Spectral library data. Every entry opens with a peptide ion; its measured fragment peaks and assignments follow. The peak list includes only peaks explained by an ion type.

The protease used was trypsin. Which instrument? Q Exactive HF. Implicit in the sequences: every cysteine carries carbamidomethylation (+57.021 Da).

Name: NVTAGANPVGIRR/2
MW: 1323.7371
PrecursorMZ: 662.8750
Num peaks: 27
175.119 40 y1
186.124 74 a2
200.103 10 int. AGA
214.119 43 b2
297.155 13 b3-18
315.167 15 b3
331.219 6 y2
368.193 18 b4-18
406.249 9 y7^2
484.297 11 y4-17
505.798 9 y10^2
547.806 14 y11-17^2
556.320 36 y11^2
605.854 10 y12^2
653.872 33 precursor-18^2
654.363 100 precursor-17^2
680.417 31 y6-17
697.447 22 y6
794.462 11 y7-17
882.527 8 y8
922.525 22 y9-17
939.548 18 y9
993.561 22 y10-17
1010.585 11 y10
1094.607 43 y11-17
1111.633 25 y11
1150.636 32 b12
Confidence: confident, 99%